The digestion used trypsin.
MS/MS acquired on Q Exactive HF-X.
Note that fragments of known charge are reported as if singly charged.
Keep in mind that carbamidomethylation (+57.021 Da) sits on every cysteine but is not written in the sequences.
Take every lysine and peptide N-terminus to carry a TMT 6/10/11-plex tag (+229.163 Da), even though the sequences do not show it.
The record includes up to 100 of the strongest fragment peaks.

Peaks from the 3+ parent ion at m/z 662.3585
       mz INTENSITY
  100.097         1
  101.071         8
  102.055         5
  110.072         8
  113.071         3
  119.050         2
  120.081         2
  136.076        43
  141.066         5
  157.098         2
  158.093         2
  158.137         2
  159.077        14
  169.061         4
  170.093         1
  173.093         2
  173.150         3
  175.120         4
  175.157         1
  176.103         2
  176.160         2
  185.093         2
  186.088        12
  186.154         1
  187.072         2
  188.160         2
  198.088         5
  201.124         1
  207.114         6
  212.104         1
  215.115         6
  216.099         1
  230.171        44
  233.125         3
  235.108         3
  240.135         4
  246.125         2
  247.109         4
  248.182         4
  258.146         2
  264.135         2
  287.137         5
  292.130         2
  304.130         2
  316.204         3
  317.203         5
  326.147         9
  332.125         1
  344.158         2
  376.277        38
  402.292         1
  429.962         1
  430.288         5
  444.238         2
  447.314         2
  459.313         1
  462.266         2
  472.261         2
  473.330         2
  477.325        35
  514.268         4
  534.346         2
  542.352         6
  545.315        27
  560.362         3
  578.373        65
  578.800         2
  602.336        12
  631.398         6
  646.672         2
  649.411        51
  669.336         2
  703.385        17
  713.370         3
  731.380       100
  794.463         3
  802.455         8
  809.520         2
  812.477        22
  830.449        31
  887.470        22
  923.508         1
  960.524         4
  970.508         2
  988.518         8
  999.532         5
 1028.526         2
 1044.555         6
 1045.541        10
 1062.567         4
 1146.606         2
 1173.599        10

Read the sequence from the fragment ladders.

Precursor at m/z 662.3585 and 3+, hence neutral mass 1984.054 Da.

y series, C-terminal end first, starting from the mass of water plus a proton (19.018):
y1 376.277: +357.259 = K(+229.16)
y2 477.325: +101.048 = T
y3 578.373: +101.048 = T
y4 649.411: +71.038 = A
y5 812.477: +163.066 = Y
MH+ - last y ion: 1172.58 = a gap, left open

b-ion ladder, read starting at the N-terminus, from a single proton (1.007):
b1 317.203: +316.196 = S with the terminal +229.16
b2 430.288: +113.085 = L/I
b3 545.315: +115.027 = D
b4 602.336: +57.021 = G
b5 731.380: +129.044 = E
b6 830.449: +99.069 = V
b7 887.470: +57.021 = G
b8 988.518: +101.048 = T
b9 1045.541: +57.023 = G
b10 1173.599: +128.058 = Q

The match is the peptide SLDGEVGTGQYATTK. Its calculated mass is 1984.052 Da. The steps do not tell L from I, so the letters chosen there are not shown by the ladders.

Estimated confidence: secure, 99%
What each peak is: 376.277 = y1, 477.325 = y2, 578.373 = y3, 649.411 = y4, 812.477 = y5, 317.203 = b1, 430.288 = b2, 545.315 = b3, 602.336 = b4, 731.380 = b5, 830.449 = b6, 887.470 = b7, 988.518 = b8, 1045.541 = b9, 1173.599 = b10, 459.313 = y2-H2O, 560.362 = y3-H2O, 631.398 = y4-H2O, 316.204 = y4-H2O^2, 794.463 = y5-H2O, 923.508 = y6-NH3, 713.370 = b5-H2O, 970.508 = b8-H2O, 402.292 = a2, 703.385 = a5, 802.455 = a6, 960.524 = a8, 141.066 = GT-H2O internal, 157.098 = VG internal, 158.093 = GQ-CO internal, 159.077 = GT internal, 169.061 = GE-H2O internal, 173.093 = AT internal, 186.088 = GQ internal, 187.072 = GE internal, 198.088 = GTG-H2O internal, 207.114 = YA-CO internal, 216.099 = GTG internal, 235.108 = YA internal, 240.135 = VGT-H2O internal, 258.146 = VGT internal, 264.135 = QY-CO internal, 287.137 = TGQ internal, 292.130 = QY internal, 344.158 = GTGQ internal, 101.071 = imm. Q, 102.055 = imm. E, 136.076 = imm. Y, 230.171 = cleaved tag